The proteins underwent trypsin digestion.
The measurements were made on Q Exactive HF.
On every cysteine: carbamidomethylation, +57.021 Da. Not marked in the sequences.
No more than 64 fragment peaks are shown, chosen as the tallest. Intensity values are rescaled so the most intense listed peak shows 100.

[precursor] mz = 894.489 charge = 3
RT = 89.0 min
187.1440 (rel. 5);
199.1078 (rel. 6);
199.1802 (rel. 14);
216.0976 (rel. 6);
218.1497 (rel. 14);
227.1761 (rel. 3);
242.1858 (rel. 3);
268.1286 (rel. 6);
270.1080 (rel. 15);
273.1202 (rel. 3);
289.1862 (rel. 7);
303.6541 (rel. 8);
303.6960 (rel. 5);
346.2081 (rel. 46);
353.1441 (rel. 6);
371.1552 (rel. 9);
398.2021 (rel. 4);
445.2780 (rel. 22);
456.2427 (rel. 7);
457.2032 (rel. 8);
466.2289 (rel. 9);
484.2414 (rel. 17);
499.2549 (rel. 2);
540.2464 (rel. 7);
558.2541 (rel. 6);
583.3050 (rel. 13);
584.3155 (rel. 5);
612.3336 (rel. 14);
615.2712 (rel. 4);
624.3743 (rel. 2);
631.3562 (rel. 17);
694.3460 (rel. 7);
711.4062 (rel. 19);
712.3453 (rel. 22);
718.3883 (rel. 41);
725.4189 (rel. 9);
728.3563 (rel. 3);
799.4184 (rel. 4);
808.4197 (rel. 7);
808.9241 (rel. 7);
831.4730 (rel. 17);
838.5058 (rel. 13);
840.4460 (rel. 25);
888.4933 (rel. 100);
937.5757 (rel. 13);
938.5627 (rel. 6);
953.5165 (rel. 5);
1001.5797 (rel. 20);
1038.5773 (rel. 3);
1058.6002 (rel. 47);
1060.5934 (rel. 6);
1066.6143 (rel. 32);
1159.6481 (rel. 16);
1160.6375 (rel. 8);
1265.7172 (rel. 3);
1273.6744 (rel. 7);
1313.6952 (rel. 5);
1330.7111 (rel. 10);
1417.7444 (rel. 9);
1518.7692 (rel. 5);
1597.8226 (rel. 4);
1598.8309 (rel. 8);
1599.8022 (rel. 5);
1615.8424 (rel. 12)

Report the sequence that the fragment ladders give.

A neutral mass of 2680.445 Da follows from the precursor at m/z 894.489 with charge 3+.

y fragments, read from the C-terminus, starting with one water and one proton (19.018):
y2 218.1497: +199.1319 = a gap that could be A + K
y3 289.1862: +71.0365 = A
y4 346.2081: +57.0219 = G
y5 445.2780: +99.0699 = V
y6 631.3562: +186.0782 = W
y7 718.3883: +87.0321 = S
y8 831.4730: +113.0847 = L/I
y9 888.4933: +57.0203 = G
y10 1001.5797: +113.0864 = L/I
y11 1058.6002: +57.0205 = G
y12 1159.6481: +101.0479 = T
y14 1330.7111: +171.0630 = a gap that could be G + N
y15 1417.7444: +87.0333 = S
y17 1615.8424: +198.0980 = a gap that could be P + T
Step from the final y ion to the whole peptide (MH+): 1065.61 = an unresolved gap

b ladder (N-terminus first), start = proton (1.007):
b2 227.1761: +226.1688 = tentatively L/I + L/I
b? 624.3743: +397.1982 = an unresolved gap
b? 725.4189: +101.0446 = T
b? 838.5058: +113.0869 = L/I
b? 937.5757: +99.0699 = V
b? 1066.6143: +129.0386 = E

These singly charged ions give only part of the sequence: [gap 226.1688][gap 397.1982]TLVE[gap 198.0980]S[gap 171.0630]TGLGLSWVGA[gap 199.1319]. Leu and Ile weigh the same, so both are written L.

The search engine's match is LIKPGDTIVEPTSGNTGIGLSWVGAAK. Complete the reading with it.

- LI: calculated 226.168, observed 226.1688
- KPGD: calculated 397.196, observed 397.1982
- PT: calculated 198.100, observed 198.0980
- GN: calculated 171.064, observed 171.0630
- AK: calculated 199.132, observed 199.1319
Whole peptide: calculated 2680.444 Da, measured 2680.445.

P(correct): 99%
Assigned peaks:
ion	m/z
int PT	199.1078
a2	199.1802
int NT	216.0976
y2	218.1497
b2	227.1761
int IK	242.1858
int PGD	270.1080
int GNT	273.1202
y3	289.1862
y4	346.2081
int PGDT	371.1552
int KPGD	398.2021
y5	445.2780
int PTSGN	457.2032
int PGDTI	484.2414
int PTSGNT	558.2541
int PGDTIV	583.3050
b6	624.3743
y6	631.3562
y7	718.3883
b7	725.4189
y17-H2O²⁺	799.4184
y17²⁺	808.4197
y17²⁺ M+1	808.9241
y8	831.4730
b8	838.5058
y9	888.4933
b9	937.5757
y10	1001.5797
y11	1058.6002
b10	1066.6143
y12	1159.6481
y14-NH3	1313.6952
y14	1330.7111
y15	1417.7444
y17-H2O	1597.8226
y17-NH3	1598.8309
y17	1615.8424